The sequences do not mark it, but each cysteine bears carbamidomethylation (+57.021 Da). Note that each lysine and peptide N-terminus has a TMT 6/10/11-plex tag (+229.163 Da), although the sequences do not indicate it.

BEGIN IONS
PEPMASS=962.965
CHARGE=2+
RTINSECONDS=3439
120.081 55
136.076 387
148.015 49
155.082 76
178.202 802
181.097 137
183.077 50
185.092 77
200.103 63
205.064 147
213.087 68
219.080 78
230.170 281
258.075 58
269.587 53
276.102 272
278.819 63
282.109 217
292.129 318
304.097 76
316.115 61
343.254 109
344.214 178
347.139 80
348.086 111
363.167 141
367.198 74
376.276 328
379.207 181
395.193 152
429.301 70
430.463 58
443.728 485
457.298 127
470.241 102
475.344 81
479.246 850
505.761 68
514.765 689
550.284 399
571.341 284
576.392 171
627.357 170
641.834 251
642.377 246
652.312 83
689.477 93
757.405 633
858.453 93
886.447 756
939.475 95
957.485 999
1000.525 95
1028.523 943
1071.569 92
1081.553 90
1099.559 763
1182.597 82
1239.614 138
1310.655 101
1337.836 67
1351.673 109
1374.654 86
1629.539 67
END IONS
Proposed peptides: {"NINADEAAAM[Oxidation]GAVYQAA": 0.99}
Modifications: oxidation on M10 | Monoisotopic mass: 1923.9199 Da | Share of listed intensity explained: 50% | Bonds covered: 10 of 16 | Termini: one end was not made by the enzyme | Residues the ladder does not order: M10-A12, V13-A17
Assigned peaks: 344.214 is b1, 457.298 is b2, 571.341 is b3, 642.377 is b4, 757.405 is b5, 886.447 is b6, 957.485 is b7, 1028.523 is b8, 1099.559 is b9, 1374.654 is b12, 939.475 is b7-H2O, 1081.553 is b9-H2O, 1182.597 is b10-CH4SO, 1239.614 is b11-CH4SO, 1310.655 is b12-CH4SO, 429.301 is a2, 858.453 is a6, 1000.525 is a8, 1071.569 is a9, 276.102 is AM[Oxidation]G internal, 316.115 is ADE internal, 347.139 is AAM[Oxidation]G internal, 363.167 is YQA internal, 136.076 is immonium Y, 230.170 is tag ion

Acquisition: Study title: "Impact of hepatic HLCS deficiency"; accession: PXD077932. The sample analysed here came from Mus musculus. Sample details: run type: fraction series; material: liver; genotype: Hlcs floxed; time: 24 h fasted; tmt mix: eGFP-injected control and iCre-injected Hlcs liver knockout; fraction: 12. Protease for the digest: trypsin. Which instrument and fragmentation? Orbitrap Fusion Lumos and HCD.